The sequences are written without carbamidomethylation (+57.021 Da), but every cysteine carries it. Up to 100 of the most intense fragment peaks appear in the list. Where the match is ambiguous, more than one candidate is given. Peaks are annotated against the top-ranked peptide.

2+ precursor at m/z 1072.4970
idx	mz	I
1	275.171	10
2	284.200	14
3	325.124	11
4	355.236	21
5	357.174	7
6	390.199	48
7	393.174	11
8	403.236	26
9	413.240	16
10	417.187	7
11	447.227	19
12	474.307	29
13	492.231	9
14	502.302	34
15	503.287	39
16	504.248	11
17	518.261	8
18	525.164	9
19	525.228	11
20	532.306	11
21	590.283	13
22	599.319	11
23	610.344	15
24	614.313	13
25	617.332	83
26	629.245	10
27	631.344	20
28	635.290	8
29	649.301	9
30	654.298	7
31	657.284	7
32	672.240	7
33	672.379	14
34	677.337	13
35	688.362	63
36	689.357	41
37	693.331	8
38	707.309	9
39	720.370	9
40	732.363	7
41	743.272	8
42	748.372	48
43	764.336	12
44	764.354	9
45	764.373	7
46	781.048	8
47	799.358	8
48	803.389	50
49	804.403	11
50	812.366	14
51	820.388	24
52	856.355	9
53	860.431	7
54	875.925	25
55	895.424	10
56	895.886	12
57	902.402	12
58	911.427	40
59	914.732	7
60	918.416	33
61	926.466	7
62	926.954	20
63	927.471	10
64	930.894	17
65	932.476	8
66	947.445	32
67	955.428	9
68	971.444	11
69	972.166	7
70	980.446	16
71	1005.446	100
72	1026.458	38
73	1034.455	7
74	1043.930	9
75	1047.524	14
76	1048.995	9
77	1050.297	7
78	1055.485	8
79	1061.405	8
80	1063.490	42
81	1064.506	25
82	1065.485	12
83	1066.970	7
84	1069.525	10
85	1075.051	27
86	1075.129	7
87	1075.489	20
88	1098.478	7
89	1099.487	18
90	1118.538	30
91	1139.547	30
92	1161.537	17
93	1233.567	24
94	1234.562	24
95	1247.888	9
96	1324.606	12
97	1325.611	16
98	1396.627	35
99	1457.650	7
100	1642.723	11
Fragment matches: y2 +QK = 275.171 | y3 +D = 390.199 | y4 +I = 503.287 | y5 +Q = 631.344 | y6 +G = 688.362 | y7 +D = 803.389 | y8 +D = 918.416 | y9 +S = 1005.446 | y10 +I = 1118.538 | y11 +D = 1233.567 | y12 +Y = 1396.627 | y13^2 +M = 764.336 | y14 +D = 1642.723 | y16^2 +AF = 930.894 | y17^2 +V = 980.446 | b3 +LAV = 284.200 | b4 +A = 355.236 | b5 +F = 502.302 | b6 +D = 617.332 | b7 +M = 748.372 | b8 +Y = 911.427 | b9 +D = 1026.458 | b10 +I = 1139.547 | y5-17 = 614.313 | y17-18^2 = 971.444 | b6-18 = 599.319 | a5 = 474.307 | parent-18^2 = 1063.490 | int(DMYD) = 525.164 | y11 13C = 1234.562
Putative peptide: LAVAFDMYDISDDGQIDQK 99%
Calculated monoisotopic mass: 2142.9780 Da
Mass error: +0.7 ppm
Share of listed intensity explained: 53%
Neutral mass: 2142.979 Da
Stretches of unproven order: L1-A2, Q18-K19

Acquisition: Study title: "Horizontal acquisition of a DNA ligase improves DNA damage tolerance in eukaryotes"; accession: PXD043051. In terms of species, the sample is from Adineta vaga. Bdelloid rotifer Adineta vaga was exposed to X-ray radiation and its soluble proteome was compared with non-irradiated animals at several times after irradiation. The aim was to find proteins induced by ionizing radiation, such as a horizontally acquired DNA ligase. Conditions of this sample: material: whole animal soluble protein extract. The peptides come from proteins digested with trypsin. Instrument: timsTOF Pro.